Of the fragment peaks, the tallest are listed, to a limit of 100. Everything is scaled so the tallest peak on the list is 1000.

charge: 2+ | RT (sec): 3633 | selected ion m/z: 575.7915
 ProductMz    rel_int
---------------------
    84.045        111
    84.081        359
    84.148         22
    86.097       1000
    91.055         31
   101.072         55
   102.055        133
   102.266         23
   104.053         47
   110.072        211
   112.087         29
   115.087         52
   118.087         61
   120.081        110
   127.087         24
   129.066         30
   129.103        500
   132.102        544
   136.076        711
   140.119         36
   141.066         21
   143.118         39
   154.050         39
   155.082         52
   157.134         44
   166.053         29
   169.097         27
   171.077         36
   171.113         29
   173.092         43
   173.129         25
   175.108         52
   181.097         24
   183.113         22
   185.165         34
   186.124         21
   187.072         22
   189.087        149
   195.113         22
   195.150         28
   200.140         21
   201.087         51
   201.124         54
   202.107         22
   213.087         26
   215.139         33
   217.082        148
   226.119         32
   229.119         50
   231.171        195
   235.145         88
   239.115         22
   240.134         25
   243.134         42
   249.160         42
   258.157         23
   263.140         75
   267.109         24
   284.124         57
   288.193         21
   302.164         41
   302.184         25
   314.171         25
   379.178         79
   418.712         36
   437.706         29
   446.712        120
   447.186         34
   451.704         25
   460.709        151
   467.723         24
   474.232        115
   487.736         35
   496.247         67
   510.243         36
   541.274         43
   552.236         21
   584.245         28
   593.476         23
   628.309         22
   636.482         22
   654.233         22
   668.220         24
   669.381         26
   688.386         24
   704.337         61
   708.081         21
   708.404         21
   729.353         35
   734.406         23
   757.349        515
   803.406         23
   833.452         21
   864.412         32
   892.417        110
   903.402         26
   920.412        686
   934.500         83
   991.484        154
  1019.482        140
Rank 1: SETRPGEYVL
Match confidence: firm
Mods: none
Theoretical neutral mass: 1149.5666 Da
Precursor error: +1.6 ppm
Explained intensity: 62%
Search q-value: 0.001
Organism: Homo sapiens
Fragment annotation:
84.045: E-H2O immonium
86.097: L/I immonium
102.055: E immonium
112.087: R-NH3 immonium
127.087: PG-CO internal
132.102: y_1
136.076: Y immonium
155.082: PG internal
187.072: GE internal
189.087: a_2
217.082: b_2
231.171: y_2
235.145: YV-CO internal
258.157: TR internal
263.140: YV internal
284.124: PGE internal
379.178: b_7(2+)
447.186: PGEY internal
451.704: b_8-H2O(2+)
460.709: b_8(2+)
474.232: b_4
510.243: b_9(2+)
628.309: b_6
729.353: a_7
757.349: b_7
833.452: y_7
892.417: a_8
920.412: b_8
934.500: y_8
991.484: a_9
1019.482: b_9

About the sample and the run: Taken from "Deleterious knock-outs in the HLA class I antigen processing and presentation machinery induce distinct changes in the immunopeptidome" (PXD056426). Biological source: Homo sapiens. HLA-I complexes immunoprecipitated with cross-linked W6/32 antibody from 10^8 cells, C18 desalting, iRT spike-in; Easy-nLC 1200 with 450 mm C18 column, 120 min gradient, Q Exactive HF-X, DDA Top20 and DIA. Experimental condition: strain: HAP1; material: cultured cells; extract: HLA class I immunopeptides (W6/32 immunoprecipitation). Measurement was carried out with no protease digestion. Fragmentation by HCD.